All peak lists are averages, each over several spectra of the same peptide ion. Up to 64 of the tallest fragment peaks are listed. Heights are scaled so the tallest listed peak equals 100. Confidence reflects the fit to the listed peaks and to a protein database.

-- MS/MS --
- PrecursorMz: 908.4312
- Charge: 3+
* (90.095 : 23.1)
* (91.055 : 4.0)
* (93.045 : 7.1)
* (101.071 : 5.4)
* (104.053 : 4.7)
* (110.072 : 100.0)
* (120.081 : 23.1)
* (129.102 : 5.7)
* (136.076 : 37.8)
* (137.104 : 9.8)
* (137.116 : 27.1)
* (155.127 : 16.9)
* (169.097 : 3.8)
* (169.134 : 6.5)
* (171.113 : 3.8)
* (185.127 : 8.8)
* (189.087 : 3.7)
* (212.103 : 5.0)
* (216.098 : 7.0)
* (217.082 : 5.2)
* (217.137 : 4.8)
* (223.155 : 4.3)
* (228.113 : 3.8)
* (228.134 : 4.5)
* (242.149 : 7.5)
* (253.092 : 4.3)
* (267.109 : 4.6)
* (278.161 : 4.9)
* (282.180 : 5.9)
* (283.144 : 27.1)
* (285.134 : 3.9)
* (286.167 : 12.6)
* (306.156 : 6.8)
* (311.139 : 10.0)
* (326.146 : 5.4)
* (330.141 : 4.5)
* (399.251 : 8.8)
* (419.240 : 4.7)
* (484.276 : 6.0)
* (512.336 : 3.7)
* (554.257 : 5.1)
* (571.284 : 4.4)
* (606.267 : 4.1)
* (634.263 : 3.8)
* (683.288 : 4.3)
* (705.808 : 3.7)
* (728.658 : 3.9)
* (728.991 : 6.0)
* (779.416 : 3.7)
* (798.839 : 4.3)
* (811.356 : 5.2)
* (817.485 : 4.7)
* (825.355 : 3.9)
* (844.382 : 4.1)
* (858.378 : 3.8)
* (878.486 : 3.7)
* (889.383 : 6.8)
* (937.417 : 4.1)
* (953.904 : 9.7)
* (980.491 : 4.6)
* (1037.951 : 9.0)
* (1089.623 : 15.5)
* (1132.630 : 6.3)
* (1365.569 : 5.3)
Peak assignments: 101.071 (imm Q) | 104.053 (imm M) | 110.072 (imm H) | 120.081 (imm F) | 136.076 (imm Y) | 137.116 (y1-H2O) | 155.127 (y1) | 169.097 (int PA) | 253.092 (int DH) | 267.109 (int HE) | 283.144 (a2) | 285.134 (int FH) | 286.167 (y2) | 306.156 (int PAH) | 311.139 (b2) | 399.251 (y3) | 419.240 (int PAHI) | 512.336 (y4) | 606.267 (a5) | 634.263 (b5) | 683.288 (b11(2+)) | 817.485 (y7) | 825.355 (b13(2+)) | 889.383 (b14(2+)) | 953.904 (b15(2+)) | 1037.951 (b17(2+)) | 1365.569 (b11)
Match: YFADHETGR[Label:13C(6)15N(4)]YDFHQEPAHILMK[Label:13C(6)15N(2)]
Probability: 99%
Theoretical neutral mass: 2722.2717 Da

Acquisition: The biological material was derived from Escherichia coli. Fragmented by HCD.